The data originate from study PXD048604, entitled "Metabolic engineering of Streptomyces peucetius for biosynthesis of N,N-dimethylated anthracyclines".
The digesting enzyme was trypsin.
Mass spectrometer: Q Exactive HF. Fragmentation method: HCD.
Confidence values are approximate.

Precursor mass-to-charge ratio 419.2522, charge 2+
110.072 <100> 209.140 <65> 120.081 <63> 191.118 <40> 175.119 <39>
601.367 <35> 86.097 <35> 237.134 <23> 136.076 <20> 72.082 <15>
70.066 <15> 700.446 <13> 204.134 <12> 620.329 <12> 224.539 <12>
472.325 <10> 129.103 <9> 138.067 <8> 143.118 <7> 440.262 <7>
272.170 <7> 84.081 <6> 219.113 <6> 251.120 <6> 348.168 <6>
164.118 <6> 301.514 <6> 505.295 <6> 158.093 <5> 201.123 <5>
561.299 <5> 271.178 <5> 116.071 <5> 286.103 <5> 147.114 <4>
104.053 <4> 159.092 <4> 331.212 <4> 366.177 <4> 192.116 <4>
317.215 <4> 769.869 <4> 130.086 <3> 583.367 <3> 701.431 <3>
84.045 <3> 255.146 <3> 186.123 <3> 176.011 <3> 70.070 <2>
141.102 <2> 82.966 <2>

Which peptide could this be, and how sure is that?
HVELALR 98%

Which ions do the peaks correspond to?
110.072: immonium H; 209.140: a2; 175.119: y1; 601.367: y5; 86.097: immonium L/I; 237.134: b2; 72.082: immonium V; 472.325: y4; 348.168: b3-18; 158.093: y1-17; 271.178: y2-17; 366.177: b3; 84.045: immonium E-18